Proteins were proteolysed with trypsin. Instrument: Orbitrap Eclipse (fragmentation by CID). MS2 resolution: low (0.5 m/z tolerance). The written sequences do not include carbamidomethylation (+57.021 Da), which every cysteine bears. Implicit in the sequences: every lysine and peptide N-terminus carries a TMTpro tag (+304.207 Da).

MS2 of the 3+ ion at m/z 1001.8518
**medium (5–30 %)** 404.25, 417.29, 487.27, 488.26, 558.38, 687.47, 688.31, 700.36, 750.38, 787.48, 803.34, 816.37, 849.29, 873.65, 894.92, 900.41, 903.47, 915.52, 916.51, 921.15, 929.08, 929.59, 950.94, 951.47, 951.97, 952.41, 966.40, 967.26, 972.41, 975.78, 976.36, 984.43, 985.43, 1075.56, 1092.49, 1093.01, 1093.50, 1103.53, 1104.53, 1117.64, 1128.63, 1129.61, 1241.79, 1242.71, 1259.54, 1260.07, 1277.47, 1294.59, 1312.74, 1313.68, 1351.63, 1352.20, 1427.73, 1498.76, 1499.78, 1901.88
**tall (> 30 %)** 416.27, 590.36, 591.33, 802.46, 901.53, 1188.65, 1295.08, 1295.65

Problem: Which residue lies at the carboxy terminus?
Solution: Arginine, i.e. R.

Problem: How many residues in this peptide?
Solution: The peptide has 24 residues.

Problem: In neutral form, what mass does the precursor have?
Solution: The m/z less the proton mass (1.00728), all multiplied by 3, is 3002.534 Da.

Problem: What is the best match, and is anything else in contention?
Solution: VPQAEWLLADACEITSLDEAALQR
Confidence: near certain

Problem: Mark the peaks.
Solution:
- b1, 404.25
- y3, 416.27
- y3 13C, 417.29
- y4, 487.27
- y4 13C, 488.26
- y5, 558.38
- y6, 687.47
- y6 13C, 688.31
- b4, 700.36
- y7, 802.46
- y7 13C, 803.34
- b13^2, 894.92
- y8, 915.52
- y8 13C, 916.51
- y17-H2O^2, 929.59
- b14^2, 951.47
- y9-H2O, 984.43
- y9-H2O 13C, 985.43
- b17-H2O^2, 1092.49
- y10, 1103.53
- y10 13C, 1104.53
- b7, 1128.63
- b8, 1241.79
- b8 13C, 1242.71
- b20^2, 1259.54
- b21^2, 1295.08
- b9-NH3, 1295.65
- b9, 1312.74
- b9 13C, 1313.68
- b22^2, 1351.63
- b10, 1427.73
- b11, 1498.76

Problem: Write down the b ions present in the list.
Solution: b1, b4, b7, b8, b9, b10, b11, b13, b14, b20, b21 and b22.

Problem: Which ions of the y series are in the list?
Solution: y3, y4, y5, y6, y7, y8 and y10.